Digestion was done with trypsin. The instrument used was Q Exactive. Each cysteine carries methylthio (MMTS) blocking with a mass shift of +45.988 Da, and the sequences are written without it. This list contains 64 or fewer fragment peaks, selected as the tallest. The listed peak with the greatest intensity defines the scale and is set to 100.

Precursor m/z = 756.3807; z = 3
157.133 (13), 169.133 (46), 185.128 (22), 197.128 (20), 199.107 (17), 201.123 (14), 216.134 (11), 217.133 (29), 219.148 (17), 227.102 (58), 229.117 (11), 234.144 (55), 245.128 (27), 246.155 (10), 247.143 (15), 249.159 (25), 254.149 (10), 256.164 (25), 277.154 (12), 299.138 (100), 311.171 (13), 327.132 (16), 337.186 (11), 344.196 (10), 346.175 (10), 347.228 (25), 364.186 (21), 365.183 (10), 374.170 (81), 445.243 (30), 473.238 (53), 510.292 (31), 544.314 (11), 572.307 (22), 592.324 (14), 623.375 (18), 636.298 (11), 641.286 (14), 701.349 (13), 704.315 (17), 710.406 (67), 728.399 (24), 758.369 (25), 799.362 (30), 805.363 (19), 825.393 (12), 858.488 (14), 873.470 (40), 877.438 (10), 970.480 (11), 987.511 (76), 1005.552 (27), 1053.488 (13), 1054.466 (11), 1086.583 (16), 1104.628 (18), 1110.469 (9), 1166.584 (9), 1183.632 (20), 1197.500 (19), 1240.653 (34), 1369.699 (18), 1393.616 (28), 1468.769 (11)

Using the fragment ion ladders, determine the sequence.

The precursor at m/z 756.3807 with charge 3+ has a neutral mass of 2266.120 Da.

Reading the y ions from the C-terminus, with water plus a proton (19.018) as the start:
y2 234.144: +215.126 = a gap that could be K + S
y3 347.228: +113.084 = L/I
y4 510.292: +163.064 = Y
y5 623.375: +113.083 = L/I
y6 710.406: +87.031 = S
y7 873.470: +163.064 = Y
y8 987.511: +114.041 = N
y9 1086.583: +99.072 = V
y10 1183.632: +97.049 = P
y11 1240.653: +57.021 = G
y12 1369.699: +129.046 = E
y13 1468.769: +99.070 = V
Delta mass, final y ion to intact peptide (MH+): 798.36 = an unread stretch

b ladder from the N-terminus, baseline proton = 1.007:
b2 327.132: +326.125 = maybe Y + Y
b(n) 799.362: +472.230 = an unread stretch

Combined: (326.125 Da)(472.230 Da)VEGPVNYSLYL(215.126 Da). These steps give only the mass of each gap. I and L are not distinguished.

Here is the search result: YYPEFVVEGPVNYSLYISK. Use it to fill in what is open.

Gap 326.125 -> YY (326.127)
Gap 472.230 -> PEFV (472.232)
Gap 215.126 -> SK (215.127)
The whole peptide comes to 2266.120 Da, against 2266.120 measured.

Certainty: 99%
Annotation:
m/z 216.134: y2-H2O
m/z 234.144: y2
m/z 254.149: int(GPV)
m/z 299.138: a2
m/z 311.171: int(PVN)
m/z 327.132: b2
m/z 346.175: int(YSL-H2O)
m/z 347.228: y3
m/z 364.186: int(YSL)
m/z 374.170: int(PEF)
m/z 473.238: int(PEFV)
m/z 510.292: y4
m/z 572.307: int(PEFVV)
m/z 592.324: y10^2
m/z 623.375: y5
m/z 701.349: int(PEFVVE)
m/z 710.406: y6
m/z 799.362: b6
m/z 873.470: y7
m/z 970.480: y8-NH3
m/z 987.511: y8
m/z 1086.583: y9
m/z 1183.632: y10
m/z 1240.653: y11
m/z 1369.699: y12
m/z 1468.769: y13